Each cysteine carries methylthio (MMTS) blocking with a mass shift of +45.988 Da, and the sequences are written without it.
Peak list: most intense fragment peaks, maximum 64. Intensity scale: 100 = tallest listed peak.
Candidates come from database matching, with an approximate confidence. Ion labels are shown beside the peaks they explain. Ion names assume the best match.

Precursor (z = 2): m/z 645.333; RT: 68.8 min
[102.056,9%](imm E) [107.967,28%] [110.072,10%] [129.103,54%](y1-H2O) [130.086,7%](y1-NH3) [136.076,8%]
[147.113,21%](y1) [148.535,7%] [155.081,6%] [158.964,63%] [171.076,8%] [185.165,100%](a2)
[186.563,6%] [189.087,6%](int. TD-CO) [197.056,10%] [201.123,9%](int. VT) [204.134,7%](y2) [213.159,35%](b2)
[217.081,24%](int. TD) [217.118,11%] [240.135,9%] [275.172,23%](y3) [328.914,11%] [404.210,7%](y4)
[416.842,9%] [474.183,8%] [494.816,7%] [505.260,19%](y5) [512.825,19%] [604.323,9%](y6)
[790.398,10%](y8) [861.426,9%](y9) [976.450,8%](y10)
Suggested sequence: LVTDAGEVTEAGK, probability 0.99
Calculated mass: 1288.6511 Da | Intensity explained: 62% | Cleavages seen: 10 of 12 | Source protein: Stalled ribosome sensor GCN1 (GCN1, Q92616) | Residues: 623-635 | Species: Homo sapiens | Neutral mass: 1288.651 Da | Cleavage: one end was not made by the enzyme | Residues the ladder does not order: L1-V2, G6-E7

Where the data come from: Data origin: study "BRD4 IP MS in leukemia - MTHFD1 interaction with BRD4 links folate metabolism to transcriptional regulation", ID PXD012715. Derived from Homo sapiens. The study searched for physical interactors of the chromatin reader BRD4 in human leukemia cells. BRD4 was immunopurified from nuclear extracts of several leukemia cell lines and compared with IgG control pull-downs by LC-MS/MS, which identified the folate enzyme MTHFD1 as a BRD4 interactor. Sample conditions: material: nuclear extract of leukemia cells; treatment: anti-BRD4 pull-down; extract: BRD4 immunopurification, on-bead digest. Enzyme used for proteolysis: trypsin. Instrument and fragmentation method: Q Exactive, HCD.